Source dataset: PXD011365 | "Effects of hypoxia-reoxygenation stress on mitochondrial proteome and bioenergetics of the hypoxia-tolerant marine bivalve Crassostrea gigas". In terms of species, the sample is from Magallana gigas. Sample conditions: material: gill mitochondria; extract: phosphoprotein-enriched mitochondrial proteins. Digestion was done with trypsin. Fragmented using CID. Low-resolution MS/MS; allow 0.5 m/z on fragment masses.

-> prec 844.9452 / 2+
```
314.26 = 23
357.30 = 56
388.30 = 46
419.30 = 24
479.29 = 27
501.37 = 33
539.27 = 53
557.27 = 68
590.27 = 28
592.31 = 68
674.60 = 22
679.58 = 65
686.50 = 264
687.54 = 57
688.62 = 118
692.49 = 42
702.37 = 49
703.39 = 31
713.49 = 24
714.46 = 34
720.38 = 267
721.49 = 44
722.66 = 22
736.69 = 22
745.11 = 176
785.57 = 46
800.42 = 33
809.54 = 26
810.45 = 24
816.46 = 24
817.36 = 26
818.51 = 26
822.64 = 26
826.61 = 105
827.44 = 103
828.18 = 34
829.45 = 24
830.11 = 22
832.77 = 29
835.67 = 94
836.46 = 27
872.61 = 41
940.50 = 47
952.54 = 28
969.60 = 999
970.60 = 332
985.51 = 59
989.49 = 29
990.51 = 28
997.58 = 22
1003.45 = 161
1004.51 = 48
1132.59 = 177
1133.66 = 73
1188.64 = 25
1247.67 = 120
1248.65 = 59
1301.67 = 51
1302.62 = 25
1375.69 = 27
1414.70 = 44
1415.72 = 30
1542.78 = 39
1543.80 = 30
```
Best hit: AEIQDYPSVGQIIQK [98%]
Theoretical neutral mass: 1687.8781 Da
Bond coverage: 13 of 14
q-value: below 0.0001
Order not fixed by the main ion series: G10-Q11
Peak identities: y9 969.60; y9 isotope 970.60; b6 720.38; y6 686.50; y10 1132.59; y13++ 745.11; b9 1003.45; y11 1247.67; y12++ 688.62; precursor-H2O++ 835.67; y10 isotope 1133.66; b5 557.27; y11 isotope 1248.65; b9-H2O 985.51; y6 isotope 687.54; b5-H2O 539.27; b12 1301.67; b6-H2O 702.37; b9 isotope 1004.51; y7 785.57; y3 388.30; b6 isotope 721.49; b13 1414.70; y8 872.61; b14 1542.78; y4 501.37; b14 isotope 1543.80; b13 isotope 1415.72; y9-NH3 952.54; y12 1375.69; y14++ 809.54; b7 817.36; b11 1188.64; b12 isotope 1302.62; b3 314.26